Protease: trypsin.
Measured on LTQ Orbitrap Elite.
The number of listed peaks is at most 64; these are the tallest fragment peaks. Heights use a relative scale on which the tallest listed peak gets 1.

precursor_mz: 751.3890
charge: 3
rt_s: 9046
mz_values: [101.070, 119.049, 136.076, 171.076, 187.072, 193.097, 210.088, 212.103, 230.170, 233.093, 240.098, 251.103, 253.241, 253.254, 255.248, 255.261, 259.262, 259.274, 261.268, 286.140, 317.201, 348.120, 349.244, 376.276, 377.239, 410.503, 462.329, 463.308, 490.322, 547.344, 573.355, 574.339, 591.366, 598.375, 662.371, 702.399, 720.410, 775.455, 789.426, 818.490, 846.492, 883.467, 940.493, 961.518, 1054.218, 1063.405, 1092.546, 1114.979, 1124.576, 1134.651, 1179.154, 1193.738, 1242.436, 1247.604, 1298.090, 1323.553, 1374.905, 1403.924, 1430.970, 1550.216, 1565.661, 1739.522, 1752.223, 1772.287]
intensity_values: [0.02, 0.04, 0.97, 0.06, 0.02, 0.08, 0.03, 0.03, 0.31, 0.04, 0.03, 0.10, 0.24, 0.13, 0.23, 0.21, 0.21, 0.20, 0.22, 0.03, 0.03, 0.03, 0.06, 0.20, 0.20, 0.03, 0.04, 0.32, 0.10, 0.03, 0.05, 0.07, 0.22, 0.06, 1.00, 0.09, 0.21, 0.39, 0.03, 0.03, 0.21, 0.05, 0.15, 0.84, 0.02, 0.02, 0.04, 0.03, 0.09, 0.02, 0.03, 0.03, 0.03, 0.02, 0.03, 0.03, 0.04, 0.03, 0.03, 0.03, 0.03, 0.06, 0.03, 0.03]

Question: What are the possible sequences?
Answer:
#1 [+229.1629]-FIGDLADYSTGYEQSK[+229.1629] [0.99]

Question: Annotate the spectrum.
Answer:
  101.070 Imm-Q
  136.076 Imm-Y
  187.072 internal AD
  230.170 whole tag
  233.093 internal YS-H2O
  251.103 internal YS
  286.140 internal IGD
  349.244 a_1+
  376.276 y_1+
  377.239 b_1+
  462.329 a_2+
  463.308 y_2+
  490.322 b_2+
  547.344 b_3+
  573.355 y_3-H2O+
  574.339 y_3-NH3+
  591.366 y_3+
  662.371 b_4+
  702.399 y_4-H2O+
  720.410 y_4+
  775.455 b_5+
  846.492 b_6+
  883.467 y_5+
  940.493 y_6+
  961.518 b_7+
  1124.576 b_8+

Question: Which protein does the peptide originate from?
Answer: Reverse transcriptase domain-containing protein (MGAL_10B089913, A0A8B6BZ12), residues 530 to 545.

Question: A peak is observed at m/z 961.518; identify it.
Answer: The peak at m/z 961.518 is b_7+: the first 7 residues (FIGDLAD), charge 1+.